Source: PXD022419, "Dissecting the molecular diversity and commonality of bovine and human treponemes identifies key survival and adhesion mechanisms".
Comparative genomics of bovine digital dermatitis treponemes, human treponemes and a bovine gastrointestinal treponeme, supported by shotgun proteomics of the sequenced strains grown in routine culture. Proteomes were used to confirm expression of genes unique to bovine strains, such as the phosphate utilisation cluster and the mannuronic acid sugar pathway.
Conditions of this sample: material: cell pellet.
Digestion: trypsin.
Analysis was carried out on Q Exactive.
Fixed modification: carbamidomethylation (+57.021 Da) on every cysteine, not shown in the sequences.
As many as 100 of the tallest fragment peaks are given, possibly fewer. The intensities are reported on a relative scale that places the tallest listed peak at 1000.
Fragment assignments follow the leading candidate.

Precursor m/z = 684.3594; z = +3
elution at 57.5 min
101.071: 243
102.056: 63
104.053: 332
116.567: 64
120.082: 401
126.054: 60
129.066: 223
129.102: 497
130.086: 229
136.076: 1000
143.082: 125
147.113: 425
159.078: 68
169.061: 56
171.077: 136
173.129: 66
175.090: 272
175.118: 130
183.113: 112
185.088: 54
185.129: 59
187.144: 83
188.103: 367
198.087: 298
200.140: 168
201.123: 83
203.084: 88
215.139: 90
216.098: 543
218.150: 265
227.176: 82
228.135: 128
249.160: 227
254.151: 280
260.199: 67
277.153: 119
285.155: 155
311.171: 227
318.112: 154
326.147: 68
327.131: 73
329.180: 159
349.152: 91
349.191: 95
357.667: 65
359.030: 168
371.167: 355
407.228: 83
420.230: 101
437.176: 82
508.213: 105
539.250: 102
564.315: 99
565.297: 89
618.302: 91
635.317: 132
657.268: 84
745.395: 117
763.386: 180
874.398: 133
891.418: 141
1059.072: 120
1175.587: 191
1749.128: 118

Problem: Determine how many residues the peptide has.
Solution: 19 residues in total.

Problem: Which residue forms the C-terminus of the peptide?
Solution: The residue is lysine (K).

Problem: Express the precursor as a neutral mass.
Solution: (m/z − 1.00728) × 3 = 2050.056 Da.

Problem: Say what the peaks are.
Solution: y1+ 147.113, y2+ 218.150, y3+ 349.191, y4+ 420.230, y6+ 635.317, y11+ 1175.587, b2+ 216.098, b3+ 329.180, b7+ 763.386, y1-H2O+ 129.102, y1-NH3+ 130.086, y2-H2O+ 200.140, y2-NH3+ 201.123, y6-NH3+ 618.302, y8-NH3+ 874.398, b2-H2O+ 198.087, b3-H2O+ 311.171, b7-H2O+ 745.395, a2+ 188.103, internal AS 159.078, internal AM-CO 175.090, internal IA 185.129, internal TI-CO 187.144, internal AM 203.084, internal TI 215.139, internal QV 228.135, internal LY-CO 249.160, internal LY 277.153, internal GQV 285.155, internal QQN 371.167, imm Q 101.071, imm M 104.053, imm Y 136.076

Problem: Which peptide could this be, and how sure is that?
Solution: NTIASLYIGQVQQNTAMAK [99%]

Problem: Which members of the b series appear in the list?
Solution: b2, b3 and b7.

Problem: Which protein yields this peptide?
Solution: Oligopeptidase F (pepF, A0A0B7GXV6, Treponema phagedenis), residues 237 to 255.